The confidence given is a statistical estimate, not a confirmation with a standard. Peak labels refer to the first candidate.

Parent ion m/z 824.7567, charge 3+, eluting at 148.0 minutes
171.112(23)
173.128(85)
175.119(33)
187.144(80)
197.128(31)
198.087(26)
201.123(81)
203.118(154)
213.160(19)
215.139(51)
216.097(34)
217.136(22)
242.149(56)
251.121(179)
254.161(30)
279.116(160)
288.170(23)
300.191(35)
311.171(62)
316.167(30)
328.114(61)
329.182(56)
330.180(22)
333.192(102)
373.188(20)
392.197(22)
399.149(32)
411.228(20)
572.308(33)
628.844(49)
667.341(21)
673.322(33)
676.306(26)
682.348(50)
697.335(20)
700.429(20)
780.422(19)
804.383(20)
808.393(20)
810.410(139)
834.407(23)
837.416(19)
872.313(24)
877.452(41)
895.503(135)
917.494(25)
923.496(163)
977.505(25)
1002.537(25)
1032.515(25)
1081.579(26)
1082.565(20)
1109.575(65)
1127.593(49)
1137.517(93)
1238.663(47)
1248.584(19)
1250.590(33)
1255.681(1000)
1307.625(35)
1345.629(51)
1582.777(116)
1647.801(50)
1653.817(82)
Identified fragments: 171.112 [int VA] | 173.128 [int SI-CO] | 198.087 [int QS-H2O] | 201.123 [int SI] | 213.160 [int IV] | 216.097 [int QS] | 242.149 [int IQ] | 251.121 [a2] | 254.161 [int PR] | 279.116 [b2] | 300.191 [int SIV] | 311.171 [int IQS-H2O] | 316.167 [y2-NH3] | 328.114 [int PDD] | 329.182 [int IQS] | 333.192 [y2] | 373.188 [int MIQ] | 392.197 [b3] | 399.149 [int APDD] | 682.348 [int PRPTTE] | 1002.537 [y8] | 1032.515 [y18-NH3^2+] | 1238.663 [y10-NH3] | 1255.681 [y10] | 1582.777 [y13] | 1653.817 [y14]
Likeliest peptide: FMIQSIVAPDDPRPTTEQLWK (0.90)
Modified residues: none | Monoisotopic mass: 2471.2519 Da | Precursor mass error: -1.5 ppm | Intensity explained: 59% | Bond coverage: 7 of 20 | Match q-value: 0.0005 | Protein match: Putative vesicle-associated membrane protein (Vamp) (G4VKP4) | Measured neutral mass: 2471.248 Da

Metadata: The material is from Schistosoma mansoni. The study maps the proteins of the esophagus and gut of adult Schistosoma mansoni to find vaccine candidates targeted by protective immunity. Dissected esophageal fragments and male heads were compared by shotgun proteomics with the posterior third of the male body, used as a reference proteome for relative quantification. Sample conditions: material: male posterior third (back end); time: adult, 45 days after mouse infection; sex: male. Protease for the digest: trypsin.